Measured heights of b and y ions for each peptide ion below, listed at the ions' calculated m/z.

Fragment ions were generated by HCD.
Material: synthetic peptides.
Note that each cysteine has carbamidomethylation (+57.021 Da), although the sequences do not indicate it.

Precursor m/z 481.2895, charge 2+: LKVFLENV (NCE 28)
118.086	739	y1
232.129	999	y2
242.186	729	b2
301.207	20	b5++
341.255	370	b3
361.172	190	y3
365.729	70	b6++
422.750	60	b7++
474.256	120	y4
488.323	509	b4
601.407	480	b5
621.324	60	y5
720.393	80	y6
730.450	639	b6
844.493	659	b7
848.488	240	y7

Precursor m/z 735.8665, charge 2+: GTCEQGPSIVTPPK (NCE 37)
147.113	50	y1
159.076	40	b2
244.166	260	y2
319.107	50	b3
341.218	999	y3
442.266	200	y4
448.150	30	b4
541.334	40	y5
633.230	10	b6
838.503	80	y8
895.525	170	y9
1023.583	40	y10
1152.626	20	y11

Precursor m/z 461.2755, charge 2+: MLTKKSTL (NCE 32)
132.102	130	y1
233.150	50	y2
245.132	220	b2
339.213	120	y6++
346.180	30	b3
395.755	330	y7++
448.277	370	y4
576.372	230	y5
602.369	30	b5
677.419	999	y6
689.401	40	b6
790.503	300	y7

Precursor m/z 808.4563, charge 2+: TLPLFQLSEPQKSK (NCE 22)
215.139	33	b2
587.351	67	y5
701.390	999	y12++
803.426	67	y7
916.510	33	y8
1044.568	33	y9
1401.774	33	y12

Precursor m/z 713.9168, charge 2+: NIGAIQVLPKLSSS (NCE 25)
193.082	70	y2
228.134	470	b2
280.114	40	y3
285.156	230	b3
356.193	609	b4
393.198	20	y4
469.277	280	b5
479.782	30	y9++
517.821	10	b10++
521.293	50	y5
536.324	30	y10++
574.364	30	b11++
597.336	120	b6
600.353	50	y12++
617.880	40	b12++
618.346	999	y6
656.895	40	y13++
661.396	20	b13++
696.404	240	b7
731.430	410	y7
809.488	180	b8
830.498	230	y8
958.557	290	y9
1071.641	190	y10
1142.678	50	y11
1147.720	30	b11
1199.699	250	y12
1234.752	20	b12

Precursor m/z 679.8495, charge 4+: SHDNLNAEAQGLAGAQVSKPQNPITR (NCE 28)
175.119	136	y1
225.098	91	b2
341.151	91	b6++
376.670	114	b7++
413.233	68	y7++
441.191	136	b8++
454.168	45	b4
476.710	114	b9++
477.280	68	y8++
486.303	91	y4
520.796	91	y9++
567.252	114	b5
569.250	340	b11++
570.330	114	y10++
634.359	159	y11++
661.310	159	b13++
669.878	136	y12++
681.295	250	b6
698.389	999	y13++
733.907	840	y14++
752.332	295	b7
789.369	45	b16++
790.449	159	y15++
818.960	818	y16++
825.458	659	y7
881.375	295	b8
882.989	250	y17++
918.508	182	y18++
946.466	68	b19++
952.412	159	b9
1040.585	182	y9
1080.470	45	b10
1137.492	182	b11

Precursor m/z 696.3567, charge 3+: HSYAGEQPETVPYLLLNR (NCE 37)
175.119	80	y1
225.098	110	b2
289.162	40	y2
323.135	30	b6++
387.164	10	b7++
388.162	60	b3
402.246	50	y3
444.769	50	y7++
459.199	90	b4
515.330	110	y4
516.220	80	b5
628.414	170	y5
645.263	180	b6
773.321	470	b7
791.477	150	y6
888.530	999	y7
987.599	60	y8
999.417	20	b9
1088.646	100	y9
1100.464	20	b10
1199.533	20	b11
1217.689	20	y10
1314.742	50	y11

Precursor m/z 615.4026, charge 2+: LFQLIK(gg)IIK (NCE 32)
147.113	360	y1
260.197	140	y2
261.160	589	b2
373.281	140	y3
389.218	480	b3
485.326	60	y7++
502.302	170	b4
558.861	120	y8++
615.419	759	y4
728.503	719	y5
841.587	919	y6
857.524	70	b6
969.646	999	y7
1083.693	20	b8
1116.714	170	y8

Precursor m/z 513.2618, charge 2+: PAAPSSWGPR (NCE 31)
169.097	729	b2
175.119	160	y1
240.134	599	b3
272.172	150	y2
329.193	50	y3
337.187	20	b4
393.698	270	y7++
429.217	140	y8++
515.273	40	y4
602.305	50	y5
689.337	120	y6
786.389	999	y7
857.426	480	y8
928.464	310	y9

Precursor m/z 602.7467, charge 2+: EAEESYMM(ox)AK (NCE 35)
147.113	280	y1
201.087	549	b2
218.150	390	y2
330.130	130	b3
365.185	739	y3
496.226	999	y4
659.289	609	y5
746.321	999	y6
875.364	460	y7
1004.406	240	y8
1075.443	30	y9

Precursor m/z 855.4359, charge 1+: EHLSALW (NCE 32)
205.097	50	y1
267.109	999	b2
318.181	60	y2
380.193	839	b3
467.225	190	b4
538.262	410	b5
651.346	350	b6
726.393	40	y6

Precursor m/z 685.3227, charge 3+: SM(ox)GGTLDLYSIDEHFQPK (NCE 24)
147.113	30	y1
235.075	320	b2
244.166	190	y2
292.096	40	b3
328.679	10	y5++
349.118	20	b4
372.224	40	y3
393.201	20	y6++
450.165	20	b5
450.714	10	y7++
507.256	20	y8++
519.293	50	y4
550.772	80	y9++
563.249	10	b6
632.304	70	y10++
656.352	20	y5
678.276	30	b7
688.846	70	y11++
746.359	140	y12++
785.394	30	y6
791.360	20	b8
802.901	110	y13++
853.425	90	y14++
881.936	100	y15++
900.421	120	y7
910.447	999	y16++
1013.505	50	y8
1100.537	120	y9
1263.600	80	y10
1376.684	20	y11
1491.711	20	y12

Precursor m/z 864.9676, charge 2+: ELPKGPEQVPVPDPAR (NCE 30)
175.119	40	y1
243.134	10	b2
343.209	460	y3
525.303	20	b5
555.289	90	y5
695.378	50	y13++
743.904	999	y14++
751.398	250	b7
800.446	70	y15++
850.478	60	y8
978.525	50	b9
1204.632	120	y11
1261.654	270	y12
1386.726	70	b13
1389.749	20	y13
1486.801	30	y14

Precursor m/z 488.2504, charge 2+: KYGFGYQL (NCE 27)
132.102	430	y1
260.160	120	y2
292.166	70	b2
349.187	30	b3
358.674	60	b6++
422.703	50	b7++
480.245	10	y4
496.255	90	b4
553.277	430	b5
684.335	10	y6
716.340	999	b6
844.399	569	b7